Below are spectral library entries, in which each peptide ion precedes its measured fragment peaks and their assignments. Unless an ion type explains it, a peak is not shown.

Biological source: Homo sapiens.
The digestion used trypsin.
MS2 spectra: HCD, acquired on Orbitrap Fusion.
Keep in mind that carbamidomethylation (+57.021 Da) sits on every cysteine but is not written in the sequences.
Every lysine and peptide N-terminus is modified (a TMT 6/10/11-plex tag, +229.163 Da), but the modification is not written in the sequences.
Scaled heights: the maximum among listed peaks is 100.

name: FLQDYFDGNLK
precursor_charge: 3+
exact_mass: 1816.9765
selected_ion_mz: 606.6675
peak_mz: [120.0807, 136.0756, 172.0710, 173.0553, 230.1701, 235.1074, 244.0927, 251.1025, 263.1024, 279.0967, 283.1431, 287.0979, 311.1378, 320.1232, 349.2429, 359.2483, 376.2754, 377.2379, 426.1672, 462.3263, 489.3596, 490.3224, 586.3757, 590.3865, 603.4034, 618.3815, 643.3974, 660.4246, 716.3806, 733.4087, 757.4405, 758.4245, 775.4515, 868.4774, 879.4520, 896.4719, 904.5067, 905.4954, 922.5191, 1015.5450, 1043.5432, 1158.5669, 1215.5878, 1329.6333]
intensity: [37, 47, 1, 2, 9, 1, 2, 4, 6, 1, 2, 3, 1, 1, 1, 1, 45, 10, 2, 1, 18, 16, 3, 1, 8, 12, 9, 20, 3, 100, 3, 15, 24, 8, 1, 38, 2, 6, 8, 2, 5, 5, 3, 3]
label: ["Imm-F", "Imm-Y", "internal-GN", "internal-DG", "tag ion", "internal-FD-28", "internal-QD", "internal-DY-28", "internal-FD", "internal-DY", "internal-YF-28", "internal-DGN", "internal-YF", "internal-FDG", "a1", "y1-17", "y1", "b1", "internal-DYF", "a2", "y2", "b2", "y3-17", "a3", "y3", "b3", "y4-17", "y4", "b4-17", "b4", "y5-18", "y5-17", "y5", "a5", "b5-17", "b5", "y6-18", "y6-17", "y6", "a6", "b6", "b7", "b8", "b9"]
Confidence: 99%

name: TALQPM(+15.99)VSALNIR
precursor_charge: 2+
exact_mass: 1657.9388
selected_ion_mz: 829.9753
peak_mz: [175.1189, 230.1701, 303.2232, 331.2175, 385.2192, 402.2548, 487.3437, 515.3386, 615.4034, 643.3986, 673.4009, 772.4649, 797.9783, 823.4860, 887.4845, 952.5580, 1016.5576, 1080.6179, 1144.6194, 1193.7026, 1264.7366]
intensity: [6, 12, 2, 6, 2, 9, 3, 9, 4, 22, 2, 2, 100, 1, 1, 22, 5, 8, 2, 5, 6]
label: ["y1", "tag ion", "a1", "b1", "y3-17", "b2", "a3", "b3", "a4", "b4", "y6", "y7", "prec-64(2+)", "b6-64", "b6", "y9-64", "y9", "y10-64", "b9", "y11-64", "y12-64"]
Confidence: 99%

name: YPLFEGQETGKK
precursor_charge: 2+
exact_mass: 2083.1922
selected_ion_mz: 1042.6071
peak_mz: [211.1438, 230.1701, 365.2383, 376.2756, 393.2332, 490.2864, 575.3784, 603.3696, 722.4463, 733.5342, 741.4228, 750.4374, 790.5553, 837.4791, 846.4908, 854.9667, 879.4800, 891.6027, 936.4985, 1033.5979, 1064.5536, 1148.7045, 1193.6003, 1205.7264, 1294.6443, 1334.7682, 1481.8330, 1594.9318, 1674.9578, 1691.9727]
intensity: [4, 100, 44, 20, 98, 8, 7, 25, 4, 6, 6, 12, 21, 5, 92, 6, 21, 27, 5, 12, 7, 5, 8, 41, 4, 22, 19, 7, 6, 91]
label: ["internal-PL", "tag ion", "a1", "y1", "b1", "b2", "a3", "b3", "a4", "y2", "y9(2+)", "b4", "y3", "y11-18(2+)", "y11(2+)", "b11(2+)", "b5", "y4", "b6", "prec-18(2+)", "b7", "y6", "b8", "y7", "b9", "y8", "y9", "y10", "y11-17", "y11"]
Confidence: 99%